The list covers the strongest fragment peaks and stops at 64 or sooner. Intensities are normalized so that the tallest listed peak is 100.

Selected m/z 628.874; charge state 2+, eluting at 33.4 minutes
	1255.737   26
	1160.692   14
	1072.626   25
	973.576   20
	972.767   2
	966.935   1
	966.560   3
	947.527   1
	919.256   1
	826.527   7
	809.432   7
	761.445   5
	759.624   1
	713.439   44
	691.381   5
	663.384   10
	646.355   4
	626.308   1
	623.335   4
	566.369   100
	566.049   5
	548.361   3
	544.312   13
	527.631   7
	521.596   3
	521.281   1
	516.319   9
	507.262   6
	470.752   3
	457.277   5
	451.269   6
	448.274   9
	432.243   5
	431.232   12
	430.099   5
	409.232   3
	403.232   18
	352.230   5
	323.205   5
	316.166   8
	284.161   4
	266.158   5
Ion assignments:
mz,ion
284.161,b3
403.232,a4
431.232,b4
516.319,a5
544.312,b5
566.369,y5
663.384,a6
691.381,b6
713.439,y6
826.527,y7
973.576,y8
ID: PSVFLFPPKPK (40%) / PSVFIFPPKPK (40%)
Leucine and isoleucine cannot be told apart here.
Observed mass: 1255.733 Da

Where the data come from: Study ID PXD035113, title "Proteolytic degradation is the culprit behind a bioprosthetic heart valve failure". Sample species: Homo sapiens. Protease: trypsin. The measurements were made on maXis.